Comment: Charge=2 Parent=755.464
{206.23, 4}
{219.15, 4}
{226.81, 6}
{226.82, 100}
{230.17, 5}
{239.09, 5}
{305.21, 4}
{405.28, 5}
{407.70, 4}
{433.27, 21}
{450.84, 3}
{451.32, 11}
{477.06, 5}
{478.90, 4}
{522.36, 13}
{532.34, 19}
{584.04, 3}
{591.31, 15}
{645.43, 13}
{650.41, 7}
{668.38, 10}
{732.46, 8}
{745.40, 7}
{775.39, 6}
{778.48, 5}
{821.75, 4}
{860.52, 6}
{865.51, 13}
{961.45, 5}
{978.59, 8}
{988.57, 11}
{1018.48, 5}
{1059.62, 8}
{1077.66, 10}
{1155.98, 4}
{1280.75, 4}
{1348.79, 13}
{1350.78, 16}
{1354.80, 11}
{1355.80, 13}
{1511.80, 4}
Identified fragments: [(451.32, "y1 +K(tmtpro)"), (522.36, "y2 +A"), (650.41, "y3 +Q"), (778.48, "y4 +Q"), (865.51, "y5 +S"), (978.59, "y6 +L"), (1077.66, "y7 +V"), (433.27, "b1 +(tmtpro)-Q"), (532.34, "b2 +V"), (645.43, "b3 +L"), (732.46, "b4 +S"), (860.52, "b5 +Q"), (988.57, "b6 +Q"), (1059.62, "b7 +A"), (405.28, "a1"), (305.21, "tag ion")]
Leading candidate: (tmtpro)-QVLSQQAK(tmtpro) (firm)
PTMs: a TMTpro tag on the N-terminus and a TMTpro tag on K8; Molecular formula: C54[13C]14H118N14[15N]4O19; Monoisotopic mass: 1508.9172 Da; Organism: Bdellovibrio bacteriovorus

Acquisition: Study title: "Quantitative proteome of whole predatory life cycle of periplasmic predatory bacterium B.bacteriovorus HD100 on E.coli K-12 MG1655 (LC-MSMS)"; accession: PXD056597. Organism(s): Bdellovibrio bacteriovorus HD100. Recorded for this sample: strain: HD100 and K-12 MG1655; material: cell pellet; genotype: wild type; medium: Ca/HEPES buffer. For digestion, trypsin was used. The mass spectrometer used for acquisition was Orbitrap Fusion Lumos.